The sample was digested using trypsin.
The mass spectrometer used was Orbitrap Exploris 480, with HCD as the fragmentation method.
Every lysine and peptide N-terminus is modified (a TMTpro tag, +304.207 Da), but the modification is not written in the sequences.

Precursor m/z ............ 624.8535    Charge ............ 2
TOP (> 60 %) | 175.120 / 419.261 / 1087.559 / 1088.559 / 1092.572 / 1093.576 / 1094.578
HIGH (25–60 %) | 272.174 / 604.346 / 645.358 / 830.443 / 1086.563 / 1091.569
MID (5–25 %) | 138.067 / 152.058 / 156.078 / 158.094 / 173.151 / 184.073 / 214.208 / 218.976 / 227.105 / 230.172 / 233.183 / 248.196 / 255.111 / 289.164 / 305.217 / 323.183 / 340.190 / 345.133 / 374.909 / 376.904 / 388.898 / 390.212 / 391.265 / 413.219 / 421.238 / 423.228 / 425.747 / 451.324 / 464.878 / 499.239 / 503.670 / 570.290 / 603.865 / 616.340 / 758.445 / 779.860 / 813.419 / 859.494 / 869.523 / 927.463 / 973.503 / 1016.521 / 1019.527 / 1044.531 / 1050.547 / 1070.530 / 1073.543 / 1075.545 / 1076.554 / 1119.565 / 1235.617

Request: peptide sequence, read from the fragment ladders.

Precursor at m/z 624.8535 and 2+, hence neutral mass 1247.692 Da.

From a start of water plus a proton (19.018), the y ions read from the C-terminal end:
y1 175.120: +156.102 = R
y2 289.164: +114.044 = N
y3 390.212: +101.048 = T
y5 604.346: +214.134 = a gap that may be L/I + T (this step gives no order)
y7 830.443: +226.097 = a gap that may be E + P (this step gives no order)
Difference between MH+ and the last y ion: 418.26 = N with the terminal +304.21

Here is the b series, read from the N-terminus and starting from a proton (1.007):
b1 419.261: +418.254 = N with the terminal +304.21
b3 645.358: +226.097 = a gap that may be E + P (this step gives no order)
b4 758.445: +113.087 = L/I
b5 859.494: +101.049 = T
Taking water and the last b ion from MH+ leaves 371.20 = residues not identified by this step

That gives N(226.097 Da)LTTNR; these steps do not settle the rest. L = Leu or Ile.

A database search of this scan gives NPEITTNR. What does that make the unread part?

PE weighs 226.095, for the gap of 226.097.
Whole peptide: calculated 1247.679 Da, measured 1247.692.

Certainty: 99%
Peak annotations: 175.120 = y1 +R, 289.164 = y2 +N, 390.212 = y3 +T, 604.346 = y5 +IT, 830.443 = y7 +PE, 419.261 = b1 +N, 645.358 = b3 +PE, 758.445 = b4 +I, 859.494 = b5 +T, 158.094 = y1-NH3, 813.419 = y7-NH3, 391.265 = a1, 616.340 = precursor-NH3++, 340.190 = internal PEI, 305.217 = tag ion